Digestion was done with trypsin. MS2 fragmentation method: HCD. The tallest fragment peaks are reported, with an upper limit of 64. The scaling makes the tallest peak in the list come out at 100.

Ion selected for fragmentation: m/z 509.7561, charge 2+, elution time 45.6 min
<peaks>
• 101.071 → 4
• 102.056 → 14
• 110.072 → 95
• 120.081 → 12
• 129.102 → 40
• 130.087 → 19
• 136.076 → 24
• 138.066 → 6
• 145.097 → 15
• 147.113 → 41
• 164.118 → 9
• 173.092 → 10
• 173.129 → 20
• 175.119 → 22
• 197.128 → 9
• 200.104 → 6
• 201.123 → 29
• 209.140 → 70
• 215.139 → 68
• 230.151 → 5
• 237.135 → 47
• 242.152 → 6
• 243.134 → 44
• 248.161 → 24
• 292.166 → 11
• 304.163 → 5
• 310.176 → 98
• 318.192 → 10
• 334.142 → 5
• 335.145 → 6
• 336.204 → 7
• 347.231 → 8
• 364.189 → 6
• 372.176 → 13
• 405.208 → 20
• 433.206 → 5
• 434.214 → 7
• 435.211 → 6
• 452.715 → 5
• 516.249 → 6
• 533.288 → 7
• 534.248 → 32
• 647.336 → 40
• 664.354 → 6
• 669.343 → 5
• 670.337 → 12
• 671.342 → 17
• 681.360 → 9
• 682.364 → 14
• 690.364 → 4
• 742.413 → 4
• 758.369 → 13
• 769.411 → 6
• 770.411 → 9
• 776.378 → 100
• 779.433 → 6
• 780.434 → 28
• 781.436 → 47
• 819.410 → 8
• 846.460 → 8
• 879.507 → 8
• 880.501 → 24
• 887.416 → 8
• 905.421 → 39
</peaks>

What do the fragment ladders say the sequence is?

Precursor record: m/z 509.7561 | charge 2+ | neutral mass 1017.498 Da.

y series, C-terminal end first, starting from the mass of water plus a proton (19.018):
y1 175.119: +156.101 = R
y2 304.163: +129.044 = E
y3 405.208: +101.045 = T
y4 534.248: +129.040 = E
y5 647.336: +113.088 = L/I
y6 776.378: +129.042 = E
y7 905.421: +129.043 = E
Interval from the last y ion to the full peptide (MH+): 113.08 = L/I

Start at 1.007 (a proton) and follow the b series from the N-terminus:
b2 243.134: +242.127 = a gap (could be E + L/I, or K + N, in either order)
b3 372.176: +129.042 = E

The match is LEEIETER (calculated mass 1017.498 Da). The mass differences alone cannot distinguish L from I.

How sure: almost certain, 99%
Fragment ions:
- 175.119: y1 +R
- 304.163: y2 +E
- 405.208: y3 +T
- 534.248: y4 +E
- 647.336: y5 +I
- 776.378: y6 +E
- 905.421: y7 +E
- 243.134: b2 +LE
- 372.176: b3 +E
- 758.369: y6-H2O
- 887.416: y7-H2O
- 215.139: a2
- 102.056: Imm-E